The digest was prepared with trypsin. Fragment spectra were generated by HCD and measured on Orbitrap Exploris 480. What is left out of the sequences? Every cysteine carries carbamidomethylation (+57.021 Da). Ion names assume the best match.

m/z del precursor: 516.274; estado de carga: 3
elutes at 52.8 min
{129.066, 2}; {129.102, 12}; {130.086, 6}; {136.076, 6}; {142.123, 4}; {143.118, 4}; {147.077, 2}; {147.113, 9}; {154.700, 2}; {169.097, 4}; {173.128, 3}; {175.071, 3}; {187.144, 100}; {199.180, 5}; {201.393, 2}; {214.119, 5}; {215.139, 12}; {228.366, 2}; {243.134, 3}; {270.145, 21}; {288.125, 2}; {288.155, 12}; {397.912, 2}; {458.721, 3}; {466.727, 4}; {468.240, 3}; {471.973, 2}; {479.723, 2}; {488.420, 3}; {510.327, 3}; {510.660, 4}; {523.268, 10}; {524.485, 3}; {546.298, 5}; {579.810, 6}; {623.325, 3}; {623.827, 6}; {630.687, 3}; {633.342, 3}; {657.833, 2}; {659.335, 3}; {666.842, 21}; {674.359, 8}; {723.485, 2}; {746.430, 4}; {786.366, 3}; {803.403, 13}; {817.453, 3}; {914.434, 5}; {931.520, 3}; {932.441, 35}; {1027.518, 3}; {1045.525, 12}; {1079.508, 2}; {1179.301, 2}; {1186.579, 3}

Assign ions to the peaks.
y1 (147.11), y4 (546.30), y5 (674.36), y6 (803.40), y7 (932.44), y7²⁺ (466.73), y8 (1045.53), y8²⁺ (523.27), y9²⁺ (579.81), y10²⁺ (623.33), y11²⁺ (666.84), b2 (215.14), y1-H2O (129.10), y1-NH3 (130.09), y6-NH3 (786.37), y7-H2O (914.43), y8-H2O (1027.52), y11-H2O²⁺ (657.83), a2 (187.14), int(SS-CO) (147.08), int(SS) (175.07), int(IE) (243.13), int(ISS-H2O) (270.15), int(ISS) (288.16)

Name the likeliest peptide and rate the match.
TISSLIEEQQRDK (prob. 99%)

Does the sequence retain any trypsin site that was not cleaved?
After R11; 1 in total.

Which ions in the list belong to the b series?
b2.

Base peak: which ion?
The identity of the m/z 187.144 peak is a2: the first 2 residues (TI), charge 1+, minus CO.

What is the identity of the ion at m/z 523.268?
The peak at m/z 523.268 is the ion y8²⁺, which here means the last 8 residues (IEEQQRDK), charge 2+.